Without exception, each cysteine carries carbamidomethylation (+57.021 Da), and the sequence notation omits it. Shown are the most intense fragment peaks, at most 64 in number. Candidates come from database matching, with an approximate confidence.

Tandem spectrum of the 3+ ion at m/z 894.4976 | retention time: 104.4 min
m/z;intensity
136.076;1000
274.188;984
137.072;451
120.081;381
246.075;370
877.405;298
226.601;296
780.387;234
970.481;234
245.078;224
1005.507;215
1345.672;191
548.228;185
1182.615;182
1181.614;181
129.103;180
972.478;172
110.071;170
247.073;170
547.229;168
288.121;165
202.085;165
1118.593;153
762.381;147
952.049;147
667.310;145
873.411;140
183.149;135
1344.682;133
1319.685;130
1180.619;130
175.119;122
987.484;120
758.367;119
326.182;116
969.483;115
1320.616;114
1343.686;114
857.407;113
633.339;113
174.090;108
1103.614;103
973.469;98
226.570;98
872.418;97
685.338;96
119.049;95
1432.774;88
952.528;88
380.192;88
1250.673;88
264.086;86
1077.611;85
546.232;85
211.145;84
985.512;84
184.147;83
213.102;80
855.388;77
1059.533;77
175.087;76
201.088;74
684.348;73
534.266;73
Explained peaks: 175.119 is y(1); 274.188 is y(2); 633.339 is y(5); 762.381 is y(6); 877.405 is y(7); 1005.507 is y(8); 1118.593 is y(9); 288.121 is b(3); 667.310 is b(6); 780.387 is b(7); 1103.614 is b(10); 1250.673 is b(11); 987.484 is y(8)-H2O; 1432.774 is b(13)-H2O; 952.049 is b(17)-NH3++; 380.192 is internal IEH; 110.071 is imm H; 120.081 is imm F
Best match: DATIEHLLPIFLSLLKDEFPDVR
ID confidence: 99%
Modifications: none | Molecular formula: C125H197N29O36 | Matched intensity: 34%

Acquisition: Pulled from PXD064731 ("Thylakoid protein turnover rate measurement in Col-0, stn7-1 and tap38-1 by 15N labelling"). The analysed material came from Arabidopsis thaliana. Sample conditions: strain: Col-0; genotype: wild type; treatment: 15N metabolic labelling. Proteolytic enzyme: trypsin. The measurements used Orbitrap Exploris 240 as the mass spectrometer and HCD for fragmentation.